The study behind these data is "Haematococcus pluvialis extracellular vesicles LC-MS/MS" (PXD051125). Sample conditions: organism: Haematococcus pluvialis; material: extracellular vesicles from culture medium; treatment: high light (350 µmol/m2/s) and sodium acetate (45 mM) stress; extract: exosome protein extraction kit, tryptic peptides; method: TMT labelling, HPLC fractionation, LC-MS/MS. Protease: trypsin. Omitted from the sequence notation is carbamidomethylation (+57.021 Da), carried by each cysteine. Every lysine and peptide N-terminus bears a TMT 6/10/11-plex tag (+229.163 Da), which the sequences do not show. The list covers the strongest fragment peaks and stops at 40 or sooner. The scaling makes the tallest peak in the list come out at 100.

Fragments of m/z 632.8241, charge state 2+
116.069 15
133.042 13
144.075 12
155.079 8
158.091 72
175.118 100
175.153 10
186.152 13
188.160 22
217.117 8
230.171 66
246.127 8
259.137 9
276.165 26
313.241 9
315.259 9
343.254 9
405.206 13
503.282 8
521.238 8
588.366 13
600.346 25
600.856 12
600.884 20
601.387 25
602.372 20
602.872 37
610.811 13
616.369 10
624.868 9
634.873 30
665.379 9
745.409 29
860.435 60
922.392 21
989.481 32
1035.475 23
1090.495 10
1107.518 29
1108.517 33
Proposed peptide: LCLEDETR (very strong)
Modifications: only the fixed ones
Chemical formula: C49[13C]4H90N13[15N]O19S
Calculated monoisotopic mass: 1263.6332 Da
Matched intensity: 54%
Cleavages seen: 7 of 7
Residues the ladder does not order: none
Peaks accounted for:
ion	m/z
imm(C(cam))	133.042
y(1)-NH3	158.091
y(1)	175.118
whole tag	230.171
y(2)-NH3	259.137
y(2)	276.165
a(1)	315.259
b(1)	343.254
y(3)	405.206
b(2)	503.282
a(3)	588.366
b(3)	616.369
b(4)	745.409
b(5)	860.435
y(7)	922.392
b(6)	989.481